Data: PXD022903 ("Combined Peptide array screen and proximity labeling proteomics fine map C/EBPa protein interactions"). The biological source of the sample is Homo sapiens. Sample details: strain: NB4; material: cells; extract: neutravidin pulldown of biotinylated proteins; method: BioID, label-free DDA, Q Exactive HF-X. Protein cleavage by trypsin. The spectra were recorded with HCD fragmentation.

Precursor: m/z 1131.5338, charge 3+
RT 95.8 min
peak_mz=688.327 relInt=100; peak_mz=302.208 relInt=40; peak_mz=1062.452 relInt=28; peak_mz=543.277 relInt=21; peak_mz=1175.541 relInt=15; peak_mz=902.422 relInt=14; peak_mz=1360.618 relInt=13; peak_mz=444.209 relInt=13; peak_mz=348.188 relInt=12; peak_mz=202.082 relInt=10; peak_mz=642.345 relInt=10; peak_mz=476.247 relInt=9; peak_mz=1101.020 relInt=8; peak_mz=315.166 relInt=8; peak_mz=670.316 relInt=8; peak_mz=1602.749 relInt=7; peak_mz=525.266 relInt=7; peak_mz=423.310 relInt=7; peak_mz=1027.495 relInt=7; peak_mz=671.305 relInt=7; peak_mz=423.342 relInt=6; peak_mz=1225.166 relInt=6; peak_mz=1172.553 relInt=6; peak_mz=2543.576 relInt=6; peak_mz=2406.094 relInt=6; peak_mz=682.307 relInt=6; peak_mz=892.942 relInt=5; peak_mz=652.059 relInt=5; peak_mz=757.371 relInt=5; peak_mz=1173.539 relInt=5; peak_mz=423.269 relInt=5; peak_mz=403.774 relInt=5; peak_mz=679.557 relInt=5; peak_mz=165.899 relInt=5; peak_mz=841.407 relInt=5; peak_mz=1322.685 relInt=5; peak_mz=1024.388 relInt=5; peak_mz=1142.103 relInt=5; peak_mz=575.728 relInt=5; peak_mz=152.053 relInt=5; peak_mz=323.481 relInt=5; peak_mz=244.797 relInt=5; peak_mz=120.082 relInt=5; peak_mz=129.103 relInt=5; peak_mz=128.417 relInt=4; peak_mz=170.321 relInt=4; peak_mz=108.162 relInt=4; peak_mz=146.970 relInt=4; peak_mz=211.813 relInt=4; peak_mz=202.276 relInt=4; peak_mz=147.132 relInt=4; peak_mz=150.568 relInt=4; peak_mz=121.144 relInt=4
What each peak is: y3 (348.19), y4 (476.25), y6 (688.33), y8 (902.42), y9 (1062.45), y10 (1175.54), y12 (1360.62), y14 (1602.75), b2 (202.08), b3 (315.17), b4 (444.21), b5 (543.28), b6 (642.35), b7 (757.37), y1-H2O (129.10), y6-H2O (670.32), y6-NH3 (671.31), b5-H2O (525.27), immonium F (120.08)
Peptide: SNLEVVDTSTFGPESNILENAIC(cam)DVPDQNSK
ID confidence: 0.90
Other candidates: none
Theoretical neutral mass: 3391.5726 Da
Explained intensity: 58%
Cleavages seen: 14 of 30
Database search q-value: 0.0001
Protein match: PHD finger protein 3 (PHF3, Q92576)
Protein's organism: Homo sapiens
Order not shown by the fragments: S1-N2, T8-I17, L18-E19, N20-A21, D24-V25, P26-D27, N29-K31